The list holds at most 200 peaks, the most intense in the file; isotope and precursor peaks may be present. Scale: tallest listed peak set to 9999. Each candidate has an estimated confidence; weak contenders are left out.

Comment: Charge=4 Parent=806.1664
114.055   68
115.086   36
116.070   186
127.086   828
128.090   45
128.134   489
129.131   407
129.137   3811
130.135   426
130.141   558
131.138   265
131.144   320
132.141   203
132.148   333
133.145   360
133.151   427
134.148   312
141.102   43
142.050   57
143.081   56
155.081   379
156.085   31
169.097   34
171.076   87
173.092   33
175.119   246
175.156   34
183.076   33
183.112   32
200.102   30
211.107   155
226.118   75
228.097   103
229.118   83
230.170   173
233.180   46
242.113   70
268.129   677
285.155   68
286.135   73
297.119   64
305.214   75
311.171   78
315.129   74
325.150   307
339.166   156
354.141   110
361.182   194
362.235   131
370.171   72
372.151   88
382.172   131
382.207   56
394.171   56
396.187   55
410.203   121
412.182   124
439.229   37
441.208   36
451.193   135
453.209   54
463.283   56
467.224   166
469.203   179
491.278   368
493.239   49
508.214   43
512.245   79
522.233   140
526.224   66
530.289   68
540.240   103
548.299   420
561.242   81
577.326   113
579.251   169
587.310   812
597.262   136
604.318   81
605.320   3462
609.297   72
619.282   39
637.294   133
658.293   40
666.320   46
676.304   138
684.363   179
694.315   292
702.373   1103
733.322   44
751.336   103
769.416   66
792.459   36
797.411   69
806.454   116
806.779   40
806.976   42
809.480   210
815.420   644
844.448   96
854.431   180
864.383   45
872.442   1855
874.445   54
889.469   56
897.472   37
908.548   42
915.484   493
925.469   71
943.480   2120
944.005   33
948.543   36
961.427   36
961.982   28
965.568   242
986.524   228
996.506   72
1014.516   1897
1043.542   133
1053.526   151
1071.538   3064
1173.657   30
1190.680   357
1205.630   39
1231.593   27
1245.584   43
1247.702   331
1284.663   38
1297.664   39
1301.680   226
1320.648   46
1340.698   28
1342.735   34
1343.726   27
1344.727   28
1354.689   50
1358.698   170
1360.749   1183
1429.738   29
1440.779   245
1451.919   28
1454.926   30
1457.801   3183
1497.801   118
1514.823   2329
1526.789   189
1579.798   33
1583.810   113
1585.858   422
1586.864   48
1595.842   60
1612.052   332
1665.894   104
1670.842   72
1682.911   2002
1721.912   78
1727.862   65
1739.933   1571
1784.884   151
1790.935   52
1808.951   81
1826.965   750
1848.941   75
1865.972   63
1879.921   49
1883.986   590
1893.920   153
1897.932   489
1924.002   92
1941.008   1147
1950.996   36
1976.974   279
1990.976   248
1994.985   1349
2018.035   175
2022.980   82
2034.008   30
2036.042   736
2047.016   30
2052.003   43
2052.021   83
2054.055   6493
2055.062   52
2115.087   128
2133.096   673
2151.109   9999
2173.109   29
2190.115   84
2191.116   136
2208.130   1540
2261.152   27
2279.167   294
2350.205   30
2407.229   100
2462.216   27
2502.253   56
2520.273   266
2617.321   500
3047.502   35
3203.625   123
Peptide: [TMTpro]-GEGGPP[Oxidation]GAAGPP[Oxidation]GGSGPAGPP[Oxidation]GP[Oxidation]QGVK[TMTpro]GER, favoured
Precursor neutral mass: 3220.636 Da
Peak assignments:
internal AA-CO: 115.086
internal GP-CO: 127.086
internal GP-CO M+1: 128.090
tag reporter: 128.134
tag reporter: 129.131
tag reporter: 129.137
tag reporter: 130.135
tag reporter: 130.141
tag reporter: 131.138
tag reporter: 131.144
tag reporter: 132.141
tag reporter: 132.148
tag reporter: 133.145
tag reporter: 133.151
tag reporter: 134.148
internal PA-CO: 141.102
internal AA: 143.081
internal GP: 155.081
internal GP M+1: 156.085
internal PA: 169.097
internal P[Oxidation]G: 171.076
y_1: 175.119
internal PP[Oxidation]-CO: 183.112
internal GAA: 200.102
internal PP[Oxidation]: 211.107
internal AGP: 226.118
internal P[Oxidation]GG: 228.097
internal P[Oxidation]Q: 242.113
internal GPP[Oxidation]: 268.129
internal QGV: 285.155
cleaved tag: 305.214
internal P[Oxidation]GGS: 315.129
internal GGPP[Oxidation]: 325.150
internal PP[Oxidation]GA: 339.166
y_3: 361.182
b_1: 362.235
internal P[Oxidation]GAAG: 370.171
internal P[Oxidation]GGSG: 372.151
internal PP[Oxidation]GAA: 410.203
internal P[Oxidation]GP[Oxidation]Q: 412.182
a_2: 463.283
internal PP[Oxidation]GAAG: 467.224
internal P[Oxidation]GP[Oxidation]QG: 469.203
b_2: 491.278
internal PAGPP[Oxidation]G: 493.239
b_3-H2O: 530.289
b_3: 548.299
a_4: 577.326
b_4-H2O: 587.310
b_4: 605.320
b_5-H2O: 684.363
b_5: 702.373
b_6-H2O: 797.411
b_6: 815.420
a_7: 844.448
b_7-H2O: 854.431
b_7: 872.442
a_8: 915.484
b_8-H2O: 925.469
b_8: 943.480
a_9: 986.524
b_9-H2O: 996.506
b_9: 1014.516
a_10: 1043.542
b_10-H2O: 1053.526
b_10: 1071.538
y_8-NH3: 1173.657
y_8: 1190.680
y_9: 1247.702
b_13-H2O: 1320.648
y_10-H2O: 1342.735
y_10: 1360.749
y_11-NH3: 1440.779
y_11: 1457.801
y_12-NH3: 1497.801
y_12: 1514.823
y_13: 1585.858
y_13 M+1: 1586.864
y_14-NH3: 1665.894
y_14: 1682.911
y_15-H2O: 1721.912
y_15: 1739.933
y_16-H2O: 1808.951
y_16: 1826.965
y_17-H2O: 1865.972
y_17: 1883.986
y_18: 1941.008
y_19-H2O: 2036.042
y_19: 2054.055
y_19 M+1: 2055.062
y_20-H2O: 2133.096
y_20: 2151.109
y_21-H2O: 2190.115
y_21-NH3: 2191.116
y_21: 2208.130
y_22-H2O: 2261.152
y_22: 2279.167
y_23: 2350.205
y_24: 2407.229
y_25-H2O: 2502.253
y_25: 2520.273
y_26: 2617.321
b_29: 3047.502

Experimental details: Sample from Rattus norvegicus. Sample details: material: hippocampus; time: aged (70 weeks old at start); tmt mix: ethanol gavage and water gavage rats; fraction: 18. Digestion: trypsin. The instrument used was Q Exactive HF.